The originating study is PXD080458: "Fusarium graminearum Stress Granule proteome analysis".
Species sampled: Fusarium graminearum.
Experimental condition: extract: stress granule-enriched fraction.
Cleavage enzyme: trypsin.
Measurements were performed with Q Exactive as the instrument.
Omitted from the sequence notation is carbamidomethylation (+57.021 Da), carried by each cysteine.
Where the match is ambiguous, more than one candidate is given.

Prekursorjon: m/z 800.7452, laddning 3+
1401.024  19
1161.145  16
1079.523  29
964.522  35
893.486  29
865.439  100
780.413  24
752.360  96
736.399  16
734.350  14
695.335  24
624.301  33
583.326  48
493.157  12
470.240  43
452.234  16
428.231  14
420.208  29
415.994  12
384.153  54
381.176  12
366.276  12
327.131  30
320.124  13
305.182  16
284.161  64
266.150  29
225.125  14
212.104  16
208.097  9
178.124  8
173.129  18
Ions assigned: 865.44 [y(9)+], 752.36 [y(8)+], 284.16 [b(2)+], 384.15 [internal-GPND], 583.33 [b(4)+], 470.24 [b(3)+], 964.52 [y(10)+], 624.30 [y(6)+], 327.13 [internal-PND], 266.15 [b(2)-H2O+], 420.21 [y(4)+], 893.49 [b(7)-H2O+], 1079.52 [y(11)+], 695.34 [y(7)+], 780.41 [b(6)-H2O+], 452.23 [b(3)-H2O+], 305.18 [y(3)+], 212.10 [internal-PN], 428.23 [internal-QWI], 734.35 [y(8)-H2O+], 320.12 [internal-GFD]
Proposed peptide: (ac)-LQWIQSLAAGPNDVLGAGFDASK
Assignment confidence: good
Chemical formula: C108H166N28O34
Calculated monoisotopic mass: 2399.2121 Da
Precursor mass error: +0.7 ppm
Intensity explained: 84%
Bond coverage: 11 of 22
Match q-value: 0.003
Organism: Gibberella zeae
Precursor neutral mass: 2399.214 Da
Order taken from the database: L1-Q2, Q5-N12, G18-F19, A21-K23